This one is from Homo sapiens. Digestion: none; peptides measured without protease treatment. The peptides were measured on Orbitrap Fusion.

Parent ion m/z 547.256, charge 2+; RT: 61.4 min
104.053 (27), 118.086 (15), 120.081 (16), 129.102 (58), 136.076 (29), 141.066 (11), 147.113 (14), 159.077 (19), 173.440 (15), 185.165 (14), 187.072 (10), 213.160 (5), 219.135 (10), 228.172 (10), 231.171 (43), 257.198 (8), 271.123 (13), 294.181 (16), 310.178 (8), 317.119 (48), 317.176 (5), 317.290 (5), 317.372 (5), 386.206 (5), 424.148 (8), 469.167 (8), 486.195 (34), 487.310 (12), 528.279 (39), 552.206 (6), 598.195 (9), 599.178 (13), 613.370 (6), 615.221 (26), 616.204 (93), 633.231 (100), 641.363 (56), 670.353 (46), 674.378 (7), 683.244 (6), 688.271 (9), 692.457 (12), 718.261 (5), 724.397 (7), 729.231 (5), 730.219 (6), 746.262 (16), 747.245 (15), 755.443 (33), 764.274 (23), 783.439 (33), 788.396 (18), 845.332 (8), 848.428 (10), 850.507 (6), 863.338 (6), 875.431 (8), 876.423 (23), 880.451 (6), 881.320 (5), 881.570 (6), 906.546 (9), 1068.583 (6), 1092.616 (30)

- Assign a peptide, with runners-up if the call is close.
  QENNM(ox)MVLV
Confidence: 0.99

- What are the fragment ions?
  - b5, 633.23
- b5-NH3, 616.20
- y2, 231.17
- b4, 486.20
- immonium M, 104.05
- b5-H2O, 615.22
- b6, 764.27
- b6-H2O, 746.26
- b6-NH3, 747.25
- y1, 118.09
- b4-NH3, 469.17
- b7-H2O, 845.33
- b7, 863.34
- y2-H2O, 213.16

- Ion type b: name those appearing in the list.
  b4, b5, b6 and b7.

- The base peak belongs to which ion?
  The peak at m/z 633.231 is the ion b5, which here means the first 5 residues (QENNM), charge 1+.

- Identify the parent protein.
  StAR-related lipid transfer protein 7, mitochondrial (STARD7, Q9NQZ5), residues 238 to 246.